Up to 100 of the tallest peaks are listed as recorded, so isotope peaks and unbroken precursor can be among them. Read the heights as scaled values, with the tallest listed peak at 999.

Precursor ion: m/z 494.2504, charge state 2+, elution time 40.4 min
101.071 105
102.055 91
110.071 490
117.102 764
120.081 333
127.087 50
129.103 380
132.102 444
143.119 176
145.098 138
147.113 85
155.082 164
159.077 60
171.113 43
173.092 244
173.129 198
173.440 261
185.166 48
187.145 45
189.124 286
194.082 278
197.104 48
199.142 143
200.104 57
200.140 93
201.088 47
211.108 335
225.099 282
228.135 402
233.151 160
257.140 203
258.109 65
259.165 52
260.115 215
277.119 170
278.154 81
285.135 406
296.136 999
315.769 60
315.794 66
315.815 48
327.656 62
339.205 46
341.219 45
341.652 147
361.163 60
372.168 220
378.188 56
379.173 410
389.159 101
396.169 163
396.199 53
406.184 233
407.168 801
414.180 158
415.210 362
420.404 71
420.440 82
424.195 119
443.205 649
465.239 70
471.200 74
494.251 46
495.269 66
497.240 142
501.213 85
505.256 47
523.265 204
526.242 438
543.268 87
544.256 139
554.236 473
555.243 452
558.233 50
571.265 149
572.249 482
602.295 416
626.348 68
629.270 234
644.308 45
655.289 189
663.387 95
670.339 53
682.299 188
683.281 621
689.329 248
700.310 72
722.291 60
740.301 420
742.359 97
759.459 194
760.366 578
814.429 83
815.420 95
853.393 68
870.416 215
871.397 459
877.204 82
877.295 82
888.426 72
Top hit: VQASHFEGL, probability 0.99
Modified residues: none
Elemental formula: C44H66N12O14
Error: +4.1 ppm
Share of listed intensity explained: 38%
Backbone bonds with an ion: 8 of 8
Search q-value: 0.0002
From protein: E3 ubiquitin-protein ligase MARCHF6 (MARCHF6, O60337)
Taxon: Homo sapiens
Ions assigned: [(296.136, "int(ASH)"), (443.205, "int(ASHF)"), (760.366, "y7"), (110.071, "imm H"), (871.397, "y8-NH3"), (132.102, "y1"), (602.295, "y5"), (228.135, "b2"), (211.108, "b2-NH3"), (120.081, "imm F"), (189.124, "y2"), (689.329, "y6"), (372.168, "int(SHF)"), (870.416, "y8-H2O"), (523.265, "b5"), (396.169, "int(HFE-H2O)"), (414.180, "int(HFE)"), (424.195, "int(QASH)"), (101.071, "imm Q"), (742.359, "y7-H2O"), (200.140, "a2"), (102.055, "imm E"), (501.213, "int(SHFE)"), (471.200, "int(HFEG)"), (888.426, "y8"), (465.239, "y4"), (495.269, "a5"), (670.339, "b6"), (505.256, "b5-H2O"), (494.251, "prec²⁺"), (171.113, "y2-H2O")]

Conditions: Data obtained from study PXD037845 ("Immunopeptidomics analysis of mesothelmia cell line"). Material from Homo sapiens was analysed. The peptides were analyzed without enzymatic digestion. The instrument used was Orbitrap Fusion.